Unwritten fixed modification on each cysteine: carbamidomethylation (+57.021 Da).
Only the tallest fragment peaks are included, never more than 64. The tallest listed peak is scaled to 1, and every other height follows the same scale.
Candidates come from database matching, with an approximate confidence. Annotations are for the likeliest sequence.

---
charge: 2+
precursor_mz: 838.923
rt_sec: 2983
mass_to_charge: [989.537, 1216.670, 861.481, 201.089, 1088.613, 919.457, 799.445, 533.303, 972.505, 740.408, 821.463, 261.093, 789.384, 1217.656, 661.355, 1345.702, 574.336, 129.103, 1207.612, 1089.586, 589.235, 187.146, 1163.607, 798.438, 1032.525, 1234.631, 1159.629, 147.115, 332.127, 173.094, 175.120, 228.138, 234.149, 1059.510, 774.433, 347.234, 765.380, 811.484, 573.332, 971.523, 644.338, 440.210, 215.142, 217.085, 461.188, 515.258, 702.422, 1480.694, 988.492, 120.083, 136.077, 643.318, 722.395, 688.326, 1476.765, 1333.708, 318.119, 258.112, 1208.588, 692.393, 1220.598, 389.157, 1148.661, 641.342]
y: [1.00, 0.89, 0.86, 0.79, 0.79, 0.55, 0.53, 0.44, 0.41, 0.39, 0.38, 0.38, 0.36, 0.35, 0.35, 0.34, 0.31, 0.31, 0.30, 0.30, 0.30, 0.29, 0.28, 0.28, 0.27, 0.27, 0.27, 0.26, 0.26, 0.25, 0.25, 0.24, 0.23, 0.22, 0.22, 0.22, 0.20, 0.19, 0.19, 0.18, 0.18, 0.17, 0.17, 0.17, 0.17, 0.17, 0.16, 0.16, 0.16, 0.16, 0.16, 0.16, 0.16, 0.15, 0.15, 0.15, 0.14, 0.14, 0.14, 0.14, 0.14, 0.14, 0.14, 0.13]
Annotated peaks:
129.103: y1-H2O+
147.115: y1+
173.094: a2+
201.089: b2+
228.138: int. VQ
234.149: y2+
258.112: int. EGA
261.093: int. EM
332.127: b3+
347.234: y3+
389.157: int. MEGA
533.303: y5+
589.235: b6+
644.338: y6-NH3+
661.355: y6+
774.433: y7+
861.481: y8+
971.523: y9-H2O+
972.505: y9-NH3+
989.537: y9+
1088.613: y10+
1159.629: y11+
1216.670: y12+
1345.702: y13+
1476.765: y14+
Peptide call: AEMEGAVQSIQGELSK (0.99)
Modified residues: none | Calculated monoisotopic mass: 1675.8087 Da | Protein: Caveolae-associated protein 1 (CAVIN1, Q6NZI2) | Protein positions: 80-95 | Precursor neutral mass: 1675.831 Da | Peptide ends: one end was not made by the enzyme

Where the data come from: The sample derives from Homo sapiens. Conditions of this sample: strain: HK-2; material: cells; treatment: sodium oxalate. Peptides were generated by digestion with trypsin. Acquisition details: instrument Q Exactive, fragmentation HCD.